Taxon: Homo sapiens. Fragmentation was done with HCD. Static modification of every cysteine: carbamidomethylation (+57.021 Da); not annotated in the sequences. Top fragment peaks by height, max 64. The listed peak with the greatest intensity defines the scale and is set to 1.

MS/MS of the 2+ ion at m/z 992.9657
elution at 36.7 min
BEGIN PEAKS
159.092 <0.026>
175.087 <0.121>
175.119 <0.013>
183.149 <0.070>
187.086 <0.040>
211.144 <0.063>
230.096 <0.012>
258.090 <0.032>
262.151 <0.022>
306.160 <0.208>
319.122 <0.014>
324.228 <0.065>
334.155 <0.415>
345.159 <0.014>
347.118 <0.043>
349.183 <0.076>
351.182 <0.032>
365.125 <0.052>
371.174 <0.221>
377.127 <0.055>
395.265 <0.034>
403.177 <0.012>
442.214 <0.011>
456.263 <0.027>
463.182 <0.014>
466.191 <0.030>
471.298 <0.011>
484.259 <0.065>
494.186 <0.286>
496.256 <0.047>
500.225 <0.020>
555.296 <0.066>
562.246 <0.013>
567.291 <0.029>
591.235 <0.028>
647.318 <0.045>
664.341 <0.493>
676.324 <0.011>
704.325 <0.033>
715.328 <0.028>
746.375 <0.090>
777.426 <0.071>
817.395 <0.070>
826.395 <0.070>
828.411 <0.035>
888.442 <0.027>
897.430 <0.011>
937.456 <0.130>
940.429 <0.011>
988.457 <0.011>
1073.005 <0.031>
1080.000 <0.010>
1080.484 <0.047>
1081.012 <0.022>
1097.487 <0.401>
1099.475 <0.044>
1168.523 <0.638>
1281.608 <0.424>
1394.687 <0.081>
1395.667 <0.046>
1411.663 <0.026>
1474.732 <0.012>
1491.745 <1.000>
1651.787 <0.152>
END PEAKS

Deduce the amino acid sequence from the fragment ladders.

Precursor at m/z 992.9657 and 2+, hence neutral mass 1983.917 Da.

Reading from the C-terminal end, the y series starts at water plus a proton (19.018):
y1 175.119: +156.101 = R
y2 262.151: +87.032 = S
y3 349.183: +87.032 = S
y4 496.256: +147.073 = F
y5 567.291: +71.035 = A
y6 664.341: +97.050 = P
y7 777.426: +113.085 = L/I
y8 937.456: +160.030 = C(+57.02)
y9 1097.487: +160.031 = C(+57.02)
y10 1168.523: +71.036 = A
y11 1281.608: +113.085 = L/I
y12 1394.687: +113.079 = L/I
y13 1491.745: +97.058 = P
y14 1651.787: +160.042 = C(+57.02)
From the final y ion to the full peptide (MH+): 333.14 = possibly F + W

Beginning at a proton (1.007), read the b ions from the N-terminus:
b2 334.155: +333.148 = possibly F + W
b3 494.186: +160.031 = C(+57.02)
b4 591.235: +97.049 = P
b5 704.325: +113.090 = L/I
b7 888.442: +184.117 = possibly A + L/I

Putting the steps together: [333.148]CPLLACCLPAFSSR. This is not a full sequence. Leu and Ile weigh the same, so both are written L.

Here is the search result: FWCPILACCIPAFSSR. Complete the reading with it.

FW accounts for the 333.148 gap (calc. 333.148).
The whole peptide comes to 1983.916 Da, against 1983.917 measured.

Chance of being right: 99%
Labelled peaks: {"175.119": "y1", "262.151": "y2", "349.183": "y3", "496.256": "y4", "567.291": "y5", "664.341": "y6", "777.426": "y7", "937.456": "y8", "1097.487": "y9", "1168.523": "y10", "1281.608": "y11", "1394.687": "y12", "1491.745": "y13", "746.375": "y13^2", "1651.787": "y14", "826.395": "y14^2", "334.155": "b2", "494.186": "b3", "591.235": "b4", "704.325": "b5", "888.442": "b7", "647.318": "y6-NH3", "306.160": "a2", "466.191": "a3", "676.324": "a5", "183.149": "PI-CO internal", "211.144": "PI internal", "230.096": "CP-CO internal", "258.090": "CP internal", "319.122": "WC-CO internal", "324.228": "PIL internal", "345.159": "LAC internal", "347.118": "WC internal", "371.174": "CPI internal", "395.265": "PILA internal", "442.214": "CIPA internal", "484.259": "CPIL internal", "555.296": "PILAC internal", "715.328": "PILACC internal", "159.092": "imm W"}